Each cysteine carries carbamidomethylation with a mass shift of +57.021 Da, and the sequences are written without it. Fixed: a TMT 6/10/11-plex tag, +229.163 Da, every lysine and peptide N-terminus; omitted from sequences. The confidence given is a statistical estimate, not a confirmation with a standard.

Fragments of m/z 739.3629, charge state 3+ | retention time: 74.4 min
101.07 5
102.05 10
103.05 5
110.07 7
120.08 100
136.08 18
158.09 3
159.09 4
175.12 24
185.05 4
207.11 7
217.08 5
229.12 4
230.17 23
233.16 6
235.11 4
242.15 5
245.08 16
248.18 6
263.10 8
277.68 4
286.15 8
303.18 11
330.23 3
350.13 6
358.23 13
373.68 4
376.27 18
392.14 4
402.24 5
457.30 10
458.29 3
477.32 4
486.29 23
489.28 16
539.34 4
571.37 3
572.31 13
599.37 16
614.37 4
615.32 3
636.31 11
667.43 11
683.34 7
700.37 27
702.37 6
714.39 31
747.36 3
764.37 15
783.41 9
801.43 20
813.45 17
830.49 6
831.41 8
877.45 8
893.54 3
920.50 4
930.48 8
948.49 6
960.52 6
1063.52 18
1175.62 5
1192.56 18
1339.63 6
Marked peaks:
175.12 y1 +R
303.18 y2 +Q
402.24 y3 +V
489.28 y4 +S
636.31 y5 +M(ox)
764.37 y6 +Q
877.45 y7 +I
358.23 b1 +Q
486.29 b2 +Q
599.37 b3 +L
714.39 b4 +D
801.43 b5 +S
948.49 b6 +F
1063.52 b7 +D
1192.56 b8 +E
1339.63 b9 +F
158.09 y1-NH3
286.15 y2-NH3
572.31 y5-CH4SO
700.37 y6-CH4SO
373.68 y6-H2O^2+
813.45 y7-CH4SO
960.52 y8-CH4SO
783.41 b5-H2O
930.48 b6-H2O
330.23 a1
458.29 a2
571.37 a3
920.50 a6
207.11 internal SF-CO
217.08 internal DE-CO
229.12 internal LD
235.11 internal SF
242.15 internal QL
245.08 internal DE
263.10 internal FD
350.13 internal DSF
392.14 internal FDE
101.07 immonium Q
102.05 immonium E
120.08 immonium F
230.17 cleaved tag
Putative IDs:
  QQLDSFDEFIQM(ox)SVQR: 0.99
Formula: C93[13C]4H151N24[15N]O32S
Precursor mass error: -5.1 ppm
Matched intensity: 79%
Backbone bonds with an ion: 15 of 15
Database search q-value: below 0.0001
Source protein: DNA-directed RNA polymerase II subunit RPB2 (Polr2b, Q8CFI7)
Residues: 42-57
Taxon: Mus musculus

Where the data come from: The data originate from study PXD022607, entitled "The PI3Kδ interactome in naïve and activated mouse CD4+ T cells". Organism of origin: Mus musculus. Recorded for this sample: material: CD4+ T cell blasts; extract: streptavidin affinity purification; mixed: p110δ-AviTag vs control pull-down, unstimulated vs TCR-stimulated. Enzyme: trypsin. Recorded with HCD fragmentation (instrument: Q Exactive Plus).